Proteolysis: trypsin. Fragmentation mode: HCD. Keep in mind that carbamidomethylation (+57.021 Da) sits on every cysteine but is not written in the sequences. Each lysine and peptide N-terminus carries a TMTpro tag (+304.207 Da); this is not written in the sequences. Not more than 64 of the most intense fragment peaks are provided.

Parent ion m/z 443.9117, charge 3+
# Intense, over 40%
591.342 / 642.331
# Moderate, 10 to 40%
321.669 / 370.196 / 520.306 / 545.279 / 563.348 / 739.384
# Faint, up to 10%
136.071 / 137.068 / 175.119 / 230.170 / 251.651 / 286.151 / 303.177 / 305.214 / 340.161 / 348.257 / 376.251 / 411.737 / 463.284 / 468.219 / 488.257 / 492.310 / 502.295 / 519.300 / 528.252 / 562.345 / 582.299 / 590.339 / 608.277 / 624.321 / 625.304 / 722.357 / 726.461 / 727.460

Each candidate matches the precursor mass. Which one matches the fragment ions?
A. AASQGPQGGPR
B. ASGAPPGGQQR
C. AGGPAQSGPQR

B. The b and y ions that match come to 2 for A, 12 for B and 3 for C.

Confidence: near certain
Interpreted peaks:
mz,ion
175.119,y1
303.177,y2
488.257,y4
545.279,y5
642.331,y6
321.669,y6^2+
739.384,y7
370.196,y7^2+
376.251,b1
463.284,b2
520.306,b3
591.342,b4
286.151,y2-NH3
528.252,y5-NH3
625.304,y6-NH3
722.357,y7-NH3
502.295,b3-H2O
348.257,a1
492.310,a3
563.348,a4
340.161,internal PGGQ
468.219,internal PGGQQ
305.214,intact tag